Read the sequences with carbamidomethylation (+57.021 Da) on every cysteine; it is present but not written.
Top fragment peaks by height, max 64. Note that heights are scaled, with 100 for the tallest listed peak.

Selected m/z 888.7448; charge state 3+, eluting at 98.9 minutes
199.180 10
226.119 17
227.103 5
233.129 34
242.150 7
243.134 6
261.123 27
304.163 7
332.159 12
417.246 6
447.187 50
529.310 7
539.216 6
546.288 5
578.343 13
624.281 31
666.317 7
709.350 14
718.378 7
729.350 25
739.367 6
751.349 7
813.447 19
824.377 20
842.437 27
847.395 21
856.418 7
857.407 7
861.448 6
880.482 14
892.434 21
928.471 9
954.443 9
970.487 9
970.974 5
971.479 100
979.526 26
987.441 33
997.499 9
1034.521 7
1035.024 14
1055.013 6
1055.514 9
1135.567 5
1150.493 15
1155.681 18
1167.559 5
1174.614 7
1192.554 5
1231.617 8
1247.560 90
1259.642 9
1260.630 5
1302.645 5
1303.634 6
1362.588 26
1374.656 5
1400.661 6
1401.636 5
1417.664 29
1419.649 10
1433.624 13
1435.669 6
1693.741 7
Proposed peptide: [Carbamyl]-DVRDTVLEPYADPYYDYEIER (confident, 99%)
Modified residues: carbamylation on the N-terminus
Mass error: +3.7 ppm
Explained intensity: 62%
From protein: Zinc finger CCCH domain-containing protein 18 (ZC3H18, Q86VM9)
Location: 358-378
Precursor neutral mass: 2663.213 Da
Residues whose order the peaks leave open: D1-V6, P9-Y10, E20-R21
Annotation:
y2 +ER 304.163
y3 +I 417.246
y4 +E 546.288
y5 +Y 709.350
y6 +D 824.377
y7 +Y 987.441
y8 +Y 1150.493
y9 +P 1247.560
y9^2+ 624.281
y10 +D 1362.588
y11 +A 1433.624
y13 +PY 1693.741
b6 729.350
b7 +L 842.437
b8 +E 971.479
b11 +PYA 1302.645
b12 +D 1417.664
b8-17 954.443
internal EP 227.103
internal PY-28 233.129
internal LE 243.134
internal PY 261.123
internal PYA 332.159
internal PYAD 447.187
internal DPYY 539.216

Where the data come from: Sample origin: Homo sapiens. The sample: strain: U2OS; treatment: untreated; time: 0 h; extract: His10-SUMO-2 conjugate purification (denaturing). Cleavage enzyme: trypsin. Acquired with HCD fragmentation.